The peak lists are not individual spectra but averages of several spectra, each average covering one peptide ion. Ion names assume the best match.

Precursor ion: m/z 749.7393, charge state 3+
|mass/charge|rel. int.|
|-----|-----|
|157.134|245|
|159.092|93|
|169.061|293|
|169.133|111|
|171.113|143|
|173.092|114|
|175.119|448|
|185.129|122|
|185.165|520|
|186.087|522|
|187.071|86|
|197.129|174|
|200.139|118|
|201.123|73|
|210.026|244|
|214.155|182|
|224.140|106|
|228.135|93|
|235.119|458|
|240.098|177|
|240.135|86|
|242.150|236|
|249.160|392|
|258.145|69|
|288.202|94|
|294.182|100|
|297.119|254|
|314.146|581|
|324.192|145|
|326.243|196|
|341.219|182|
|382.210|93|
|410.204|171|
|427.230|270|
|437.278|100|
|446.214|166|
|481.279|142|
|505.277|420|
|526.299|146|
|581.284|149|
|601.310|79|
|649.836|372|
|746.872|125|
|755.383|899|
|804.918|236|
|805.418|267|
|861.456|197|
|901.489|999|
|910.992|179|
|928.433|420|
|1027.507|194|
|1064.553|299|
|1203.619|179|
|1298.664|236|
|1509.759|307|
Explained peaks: 294.182 is y2 | 505.277 is y4 | 901.489 is y8 | 1064.553 is y9 | 601.310 is y10^2 | 1298.664 is y11 | 649.836 is y11^2 | 1509.759 is y13 | 755.383 is y13^2 | 804.918 is y14^2 | 861.456 is y15^2 | 910.992 is y16^2 | 186.087 is b2 | 314.146 is b3 | 427.230 is b4 | 526.299 is b5 | 746.872 is y13-NH3^2 | 169.061 is b2-NH3 | 297.119 is b3-NH3 | 410.204 is b4-NH3 | 169.133 is internal-VP-CO | 197.129 is internal-VP | 214.155 is internal-QL-CO | 235.119 is internal-PH | 242.150 is internal-QL | 326.243 is internal-LVL | 341.219 is internal-QLV | 446.214 is internal-PNPH | 805.418 is y14^2 M+1
Interpretation: GQQLVLVPNPHYPGNKPNFK, 0.99
Formula: C104H159N29O27 | Calculated mass: 2246.1960 Da | Matched intensity: 65% | Bonds covered: 12 of 19 | From protein: Probable D,D-dipeptide-binding periplasmic protein DdpA (ddpA, P76128) | Residues whose order the peaks leave open: G1-Q2, P8-N9, P13-K16, P17-N18, F19-K20

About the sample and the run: organism=Escherichia coli. The fragmentation method was HCD.